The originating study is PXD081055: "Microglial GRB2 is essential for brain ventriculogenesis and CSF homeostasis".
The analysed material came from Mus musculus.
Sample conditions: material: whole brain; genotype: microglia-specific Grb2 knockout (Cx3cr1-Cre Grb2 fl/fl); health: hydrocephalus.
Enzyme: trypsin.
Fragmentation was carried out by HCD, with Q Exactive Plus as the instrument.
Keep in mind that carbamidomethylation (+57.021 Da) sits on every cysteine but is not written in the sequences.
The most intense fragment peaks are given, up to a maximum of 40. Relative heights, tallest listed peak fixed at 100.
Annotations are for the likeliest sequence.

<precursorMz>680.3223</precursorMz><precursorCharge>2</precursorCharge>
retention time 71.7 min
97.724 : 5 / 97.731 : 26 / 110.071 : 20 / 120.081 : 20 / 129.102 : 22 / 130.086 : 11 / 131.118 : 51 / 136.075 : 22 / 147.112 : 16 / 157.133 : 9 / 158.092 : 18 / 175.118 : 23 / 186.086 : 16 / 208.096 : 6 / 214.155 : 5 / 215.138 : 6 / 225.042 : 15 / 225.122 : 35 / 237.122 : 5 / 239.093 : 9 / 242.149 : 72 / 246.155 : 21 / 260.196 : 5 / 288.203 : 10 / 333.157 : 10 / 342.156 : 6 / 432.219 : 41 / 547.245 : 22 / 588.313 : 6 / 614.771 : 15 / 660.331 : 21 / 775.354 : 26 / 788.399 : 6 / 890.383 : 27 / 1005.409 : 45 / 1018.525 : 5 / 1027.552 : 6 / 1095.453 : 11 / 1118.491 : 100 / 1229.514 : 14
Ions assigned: y1 175.118, y2 246.155, y4 432.219, y5 547.245, y6 660.331, y7 775.354, y8 890.383, y9 1005.409, y10 1118.491, b2 242.149, y1-NH3 158.092, y11-NH3 1229.514, y11-H2O^2 614.771, b2-NH3 225.122, a2 214.155
Plausible peptides:
1. LQLDDDIDGEAR (prob. 0.99)
PTMs: none
Calculated mass: 1358.6314 Da
Precursor mass error: -1.0 ppm
Share of listed intensity explained: 60%
Bond coverage: 9 of 11
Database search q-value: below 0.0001
Protein match: Sorting nexin-30 (Snx30, Q8CE50)
Species: Mus musculus
Residues the ladder does not order: L1-Q2, G9-E10